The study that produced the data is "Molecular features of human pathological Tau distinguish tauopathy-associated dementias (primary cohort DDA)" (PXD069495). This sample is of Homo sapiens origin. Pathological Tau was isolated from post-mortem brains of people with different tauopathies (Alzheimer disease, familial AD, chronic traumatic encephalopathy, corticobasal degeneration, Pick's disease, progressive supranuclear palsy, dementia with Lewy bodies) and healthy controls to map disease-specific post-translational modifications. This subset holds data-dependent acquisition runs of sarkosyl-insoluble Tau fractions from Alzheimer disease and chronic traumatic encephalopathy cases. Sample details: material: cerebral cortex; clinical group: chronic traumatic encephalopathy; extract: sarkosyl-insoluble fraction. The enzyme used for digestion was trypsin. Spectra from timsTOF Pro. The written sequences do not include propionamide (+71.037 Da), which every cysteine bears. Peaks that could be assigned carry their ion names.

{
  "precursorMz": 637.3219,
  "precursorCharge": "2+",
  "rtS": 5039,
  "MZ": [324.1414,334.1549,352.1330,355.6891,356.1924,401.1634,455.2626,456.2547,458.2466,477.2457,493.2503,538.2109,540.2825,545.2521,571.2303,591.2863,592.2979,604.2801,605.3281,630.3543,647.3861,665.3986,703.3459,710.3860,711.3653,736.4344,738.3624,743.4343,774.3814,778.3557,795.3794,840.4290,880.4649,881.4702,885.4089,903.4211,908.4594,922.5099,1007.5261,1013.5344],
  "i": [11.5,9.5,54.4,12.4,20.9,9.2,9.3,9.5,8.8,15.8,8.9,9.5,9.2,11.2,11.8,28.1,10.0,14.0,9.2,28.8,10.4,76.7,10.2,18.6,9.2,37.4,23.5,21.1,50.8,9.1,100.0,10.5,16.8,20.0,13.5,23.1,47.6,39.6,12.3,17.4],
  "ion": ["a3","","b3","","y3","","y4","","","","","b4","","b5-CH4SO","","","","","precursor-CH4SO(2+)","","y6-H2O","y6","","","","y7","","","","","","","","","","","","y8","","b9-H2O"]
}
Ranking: {"M[+15.9949]GFWAPLVLSH": "confident"}
PTMs: oxidation on M1
Precursor error: -2.6 ppm
From protein: Charged multivesicular body protein 7 (CHMP7, Q8WUX9)